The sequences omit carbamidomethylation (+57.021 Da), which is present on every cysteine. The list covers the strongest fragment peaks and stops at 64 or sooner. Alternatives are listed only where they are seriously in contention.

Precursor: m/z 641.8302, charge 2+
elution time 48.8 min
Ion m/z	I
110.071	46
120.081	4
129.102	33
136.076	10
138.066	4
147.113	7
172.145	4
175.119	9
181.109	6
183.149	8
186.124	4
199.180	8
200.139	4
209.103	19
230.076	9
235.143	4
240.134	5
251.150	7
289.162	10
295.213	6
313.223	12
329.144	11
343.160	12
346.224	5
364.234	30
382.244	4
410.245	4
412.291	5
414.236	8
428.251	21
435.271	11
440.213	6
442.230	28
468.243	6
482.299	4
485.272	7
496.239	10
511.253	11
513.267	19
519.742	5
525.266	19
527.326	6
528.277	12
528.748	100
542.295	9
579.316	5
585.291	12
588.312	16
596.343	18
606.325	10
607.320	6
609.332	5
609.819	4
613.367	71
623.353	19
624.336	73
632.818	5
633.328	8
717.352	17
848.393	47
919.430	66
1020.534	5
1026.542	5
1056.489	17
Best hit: LLHAMEGIENR
Probability: 99%
Formula: C54H91N17O17S
Theoretical neutral mass: 1281.6500 Da
Precursor mass error: -3.2 ppm
Share of listed intensity explained: 44%
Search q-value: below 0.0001
Measured neutral mass: 1281.646 Da
Residues the ladder does not order: G7-E9
Peak identities: 110.071 [imm H], 175.119 [y1], 181.109 [int(HA-CO)], 199.180 [a2], 209.103 [int(HA)], 251.150 [int(LH)], 289.162 [y2], 346.224 [b3-H2O], 364.234 [b3], 435.271 [b4], 519.742 [y9-H2O++], 528.748 [y9++], 585.291 [y10++], 588.312 [y5], 717.352 [y6], 848.393 [y7], 919.430 [y8], 1056.489 [y9]

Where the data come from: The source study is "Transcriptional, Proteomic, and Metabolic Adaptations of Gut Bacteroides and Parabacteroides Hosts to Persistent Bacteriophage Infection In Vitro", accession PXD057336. The peptides result from digestion with trypsin. Measured on Orbitrap Exploris 480 (HCD).